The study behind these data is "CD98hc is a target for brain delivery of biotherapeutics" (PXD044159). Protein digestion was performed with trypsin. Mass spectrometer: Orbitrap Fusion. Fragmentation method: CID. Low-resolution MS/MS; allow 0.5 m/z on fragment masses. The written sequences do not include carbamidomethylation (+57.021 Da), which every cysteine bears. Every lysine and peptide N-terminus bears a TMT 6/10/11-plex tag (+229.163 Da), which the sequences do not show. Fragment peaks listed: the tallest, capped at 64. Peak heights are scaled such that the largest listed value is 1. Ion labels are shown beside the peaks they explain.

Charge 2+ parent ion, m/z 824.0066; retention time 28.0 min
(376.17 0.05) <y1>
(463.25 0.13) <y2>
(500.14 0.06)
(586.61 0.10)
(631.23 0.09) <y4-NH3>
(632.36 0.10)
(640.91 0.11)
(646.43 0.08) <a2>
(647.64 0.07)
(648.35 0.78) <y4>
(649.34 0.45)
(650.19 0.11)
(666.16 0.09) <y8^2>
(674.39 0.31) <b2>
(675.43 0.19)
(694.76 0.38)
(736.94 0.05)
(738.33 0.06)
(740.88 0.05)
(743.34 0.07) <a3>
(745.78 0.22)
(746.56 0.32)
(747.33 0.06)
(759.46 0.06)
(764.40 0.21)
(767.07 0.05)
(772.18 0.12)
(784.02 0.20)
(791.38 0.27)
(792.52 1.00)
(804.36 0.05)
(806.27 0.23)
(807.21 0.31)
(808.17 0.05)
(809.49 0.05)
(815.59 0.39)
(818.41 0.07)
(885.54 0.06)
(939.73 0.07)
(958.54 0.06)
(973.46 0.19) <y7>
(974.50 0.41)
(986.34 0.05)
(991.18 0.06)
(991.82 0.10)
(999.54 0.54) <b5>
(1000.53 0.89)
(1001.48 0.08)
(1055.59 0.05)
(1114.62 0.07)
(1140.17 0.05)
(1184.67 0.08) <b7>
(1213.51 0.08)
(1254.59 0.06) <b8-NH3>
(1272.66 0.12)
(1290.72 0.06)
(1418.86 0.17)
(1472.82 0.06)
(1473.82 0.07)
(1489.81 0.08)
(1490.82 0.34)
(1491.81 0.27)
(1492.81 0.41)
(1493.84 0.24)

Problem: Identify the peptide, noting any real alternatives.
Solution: SKPLDNASK
ID confidence: good, 95%

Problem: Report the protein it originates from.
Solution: Syntaxin-binding protein 3 (STXBP3, O00186), residues 198 to 206.

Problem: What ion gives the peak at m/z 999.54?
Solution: Peak at m/z 999.54, assigned b5: the first 5 residues (SKPLD), charge 1+.

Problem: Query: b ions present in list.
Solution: b2, b5 and b7.

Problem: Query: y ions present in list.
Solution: y1, y2, y4, y7 and y8.